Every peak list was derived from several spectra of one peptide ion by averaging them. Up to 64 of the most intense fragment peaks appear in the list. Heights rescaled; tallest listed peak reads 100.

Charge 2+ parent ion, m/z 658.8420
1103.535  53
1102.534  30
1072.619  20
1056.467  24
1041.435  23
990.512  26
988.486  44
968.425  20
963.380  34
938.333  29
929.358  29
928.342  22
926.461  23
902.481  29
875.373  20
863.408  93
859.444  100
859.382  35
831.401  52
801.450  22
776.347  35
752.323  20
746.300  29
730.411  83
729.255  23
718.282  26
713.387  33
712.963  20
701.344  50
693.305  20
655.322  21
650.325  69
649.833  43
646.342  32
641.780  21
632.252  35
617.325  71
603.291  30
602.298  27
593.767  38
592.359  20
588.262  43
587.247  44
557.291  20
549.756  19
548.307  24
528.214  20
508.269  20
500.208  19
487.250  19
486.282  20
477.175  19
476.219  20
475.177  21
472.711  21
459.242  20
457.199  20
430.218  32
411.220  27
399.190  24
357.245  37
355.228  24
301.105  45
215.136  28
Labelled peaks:
b2: 215.136
y3: 357.245
y7^2: 430.218
y4: 486.282
int(IMEI): 487.250
b5: 587.247
y10-NH3^2: 593.767
y10^2: 602.298
y5: 617.325
parent-H2O^2: 649.833
parent-NH3^2: 650.325
y6-NH3: 713.387
y6: 730.411
b7: 831.401
y7: 859.444
y8: 988.486
b9-NH3: 1056.467
y9: 1102.534
Top hit: LTNEEIMEIPK
Conf.: 99%
Calculated monoisotopic mass: 1315.6694 Da
Share of listed intensity explained: 39%
Residues whose order the peaks leave open: I9-K11

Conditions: This sample is of Zea mays origin. Method used for fragmentation: CID.